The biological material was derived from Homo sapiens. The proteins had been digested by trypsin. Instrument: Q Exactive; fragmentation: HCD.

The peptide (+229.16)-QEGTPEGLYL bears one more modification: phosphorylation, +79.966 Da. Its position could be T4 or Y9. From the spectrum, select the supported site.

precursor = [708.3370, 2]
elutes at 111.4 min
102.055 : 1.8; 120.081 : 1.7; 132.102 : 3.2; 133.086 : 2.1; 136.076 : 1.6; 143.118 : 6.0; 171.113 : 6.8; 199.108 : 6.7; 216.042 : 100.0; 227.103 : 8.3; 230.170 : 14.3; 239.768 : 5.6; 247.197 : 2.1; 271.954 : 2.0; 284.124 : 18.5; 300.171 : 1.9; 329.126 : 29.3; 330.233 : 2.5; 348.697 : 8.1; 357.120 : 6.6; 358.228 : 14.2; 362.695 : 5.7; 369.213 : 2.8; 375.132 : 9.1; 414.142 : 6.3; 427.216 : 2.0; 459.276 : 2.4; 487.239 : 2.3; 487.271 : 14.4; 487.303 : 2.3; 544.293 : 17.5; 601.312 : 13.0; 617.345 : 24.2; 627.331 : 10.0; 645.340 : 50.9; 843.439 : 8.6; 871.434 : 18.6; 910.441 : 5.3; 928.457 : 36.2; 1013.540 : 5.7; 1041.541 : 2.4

Localization to Y9 is in line with b4 at 645.340, b6 at 871.434 and b7 at 928.457; localization to T4 is not. The modified site is Y9, giving (+229.16)-QEGTPEGLY(+79.97)L.

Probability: 99%
Peak identities:
E immonium: 102.055
y1: 132.102
Y immonium: 136.076
Y(ph) immonium: 216.042
tag ion: 230.170
int(PEG): 284.124
a1: 330.233
y2-H2O: 357.120
b1: 358.228
y2: 375.132
int(GLY(+79.97)): 414.142
a2: 459.276
b2: 487.271
b3: 544.293
a4: 617.345
b4-H2O: 627.331
b4: 645.340
a6: 843.439
b6: 871.434
b7-H2O: 910.441
b7: 928.457
a8: 1013.540
b8: 1041.541